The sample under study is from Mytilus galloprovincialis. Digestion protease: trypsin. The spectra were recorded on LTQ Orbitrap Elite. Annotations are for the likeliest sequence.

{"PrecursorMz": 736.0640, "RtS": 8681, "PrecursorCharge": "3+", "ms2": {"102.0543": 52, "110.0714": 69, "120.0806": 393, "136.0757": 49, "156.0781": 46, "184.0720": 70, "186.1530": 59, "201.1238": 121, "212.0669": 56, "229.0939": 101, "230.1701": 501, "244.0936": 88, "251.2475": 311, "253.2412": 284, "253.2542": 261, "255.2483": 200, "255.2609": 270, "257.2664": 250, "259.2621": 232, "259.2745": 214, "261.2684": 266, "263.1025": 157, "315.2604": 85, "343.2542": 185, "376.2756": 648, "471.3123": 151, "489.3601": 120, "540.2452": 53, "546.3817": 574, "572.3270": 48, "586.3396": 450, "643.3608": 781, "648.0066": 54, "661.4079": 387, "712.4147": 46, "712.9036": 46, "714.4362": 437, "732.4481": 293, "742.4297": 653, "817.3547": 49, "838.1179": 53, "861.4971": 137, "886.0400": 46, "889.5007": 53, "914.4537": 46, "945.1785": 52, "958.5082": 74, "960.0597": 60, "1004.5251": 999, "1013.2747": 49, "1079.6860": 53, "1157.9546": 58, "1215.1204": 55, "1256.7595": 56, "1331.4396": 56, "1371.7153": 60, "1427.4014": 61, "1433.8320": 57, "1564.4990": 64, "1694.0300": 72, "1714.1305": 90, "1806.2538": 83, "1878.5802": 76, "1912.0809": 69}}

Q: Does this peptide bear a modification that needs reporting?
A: Yes. Modification list: a TMT 6/10/11-plex tag on the N-terminus, deamidation on N13 and a TMT 6/10/11-plex tag on K16.

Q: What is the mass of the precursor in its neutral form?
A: It comes to 2205.170 Da, via (m/z − 1.00728) × 3.

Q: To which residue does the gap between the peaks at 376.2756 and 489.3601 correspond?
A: The gap is 113.0845, which matches leucine or isoleucine (L/I), residue mass 113.0841.

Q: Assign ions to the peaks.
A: 376.2756 y1 +K[TMT6plex], 489.3601 y2 +I, 546.3817 y3 +G, 661.4079 y4 +N[Deamidated], 732.4481 y5 +A, 343.2542 b1 +[TMT6plex]-I, 471.3123 b2 +Q, 586.3396 b3 +D, 643.3608 b4 +G, 742.4297 b5 +V, 889.5007 b6 +F, 1004.5251 b7 +D, 958.5082 y7-NH3, 315.2604 a1, 714.4362 a5, 229.0939 int. NN, 244.0936 int. QD, 263.1025 int. FD, 102.0543 E immonium, 120.0806 F immonium, 230.1701 whole tag

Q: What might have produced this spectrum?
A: [TMT6plex]-IQDGVFDINNEAN[Deamidated]GIK[TMT6plex] - 99%

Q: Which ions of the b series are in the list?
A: b1, b2, b3, b4, b5, b6 and b7.

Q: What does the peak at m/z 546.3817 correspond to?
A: Assignment for m/z 546.3817: y3, i.e. the last 3 residues (GIK), charge 1+.

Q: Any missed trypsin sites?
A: No, none.

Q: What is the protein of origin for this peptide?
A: Beta-galactosidase (MGAL_10B090828, A0A8B6G6H2), residues 720 to 735.